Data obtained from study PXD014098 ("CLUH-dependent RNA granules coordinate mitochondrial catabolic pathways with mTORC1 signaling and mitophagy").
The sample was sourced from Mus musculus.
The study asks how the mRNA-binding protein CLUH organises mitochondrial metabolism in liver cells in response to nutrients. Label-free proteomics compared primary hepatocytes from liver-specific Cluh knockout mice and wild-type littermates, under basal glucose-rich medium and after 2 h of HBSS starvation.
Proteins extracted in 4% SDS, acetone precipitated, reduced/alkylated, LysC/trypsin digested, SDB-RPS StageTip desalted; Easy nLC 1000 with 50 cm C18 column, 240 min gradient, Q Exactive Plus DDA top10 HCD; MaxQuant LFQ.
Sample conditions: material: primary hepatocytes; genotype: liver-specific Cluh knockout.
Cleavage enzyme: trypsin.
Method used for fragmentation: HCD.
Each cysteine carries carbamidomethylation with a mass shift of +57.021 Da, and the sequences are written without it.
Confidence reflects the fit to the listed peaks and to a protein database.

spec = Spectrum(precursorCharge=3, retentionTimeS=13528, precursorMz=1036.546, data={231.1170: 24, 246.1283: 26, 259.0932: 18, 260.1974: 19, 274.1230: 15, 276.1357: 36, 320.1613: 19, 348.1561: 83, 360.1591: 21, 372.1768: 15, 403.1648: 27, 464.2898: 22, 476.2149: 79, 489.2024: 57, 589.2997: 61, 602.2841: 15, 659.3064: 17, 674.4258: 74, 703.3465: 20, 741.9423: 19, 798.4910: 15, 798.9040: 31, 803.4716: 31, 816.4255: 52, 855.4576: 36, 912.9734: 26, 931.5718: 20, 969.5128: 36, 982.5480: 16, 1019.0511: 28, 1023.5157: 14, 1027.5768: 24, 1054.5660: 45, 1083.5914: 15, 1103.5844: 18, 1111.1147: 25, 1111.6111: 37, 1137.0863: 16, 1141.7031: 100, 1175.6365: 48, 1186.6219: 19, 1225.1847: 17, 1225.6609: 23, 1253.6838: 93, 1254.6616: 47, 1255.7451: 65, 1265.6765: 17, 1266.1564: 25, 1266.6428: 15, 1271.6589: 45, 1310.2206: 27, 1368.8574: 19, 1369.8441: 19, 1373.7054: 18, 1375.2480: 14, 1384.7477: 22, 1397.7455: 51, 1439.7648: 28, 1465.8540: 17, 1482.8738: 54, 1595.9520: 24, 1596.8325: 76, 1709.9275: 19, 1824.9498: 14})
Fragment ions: 1271.6589 -> y11, 1384.7477 -> y12, 1596.8325 -> y14, 798.9040 -> y14^2+, 1709.9275 -> y15, 855.4576 -> y15^2+, 1824.9498 -> y16, 912.9734 -> y16^2+, 969.5128 -> y17^2+, 1019.0511 -> y18^2+, 1054.5660 -> y19^2+, 1111.1147 -> y20^2+, 1175.6365 -> y21^2+, 1225.1847 -> y22^2+, 1253.6838 -> y23^2+, 1310.2206 -> y24^2+, 231.1170 -> b2, 360.1591 -> b3, 489.2024 -> b4, 602.2841 -> b5, 659.3064 -> b6, 1265.6765 -> b12-H2O, 372.1768 -> internal-EEI, 1111.6111 -> y20^2+ M+1
Sequence: MVEEIGVELAVLDLPDLPEDELARSVQK
ID confidence: 0.99
Explained intensity: 38% | Bond coverage: 15 of 27 | Source protein: Hypoxia up-regulated protein 1 (Hyou1, Q9JKR6) | Protein positions: 695-722 | Species: Mus musculus | Observed mass: 3106.616 Da | Order not fixed by the main ion series: M1-V2, P15-D16, P18-K28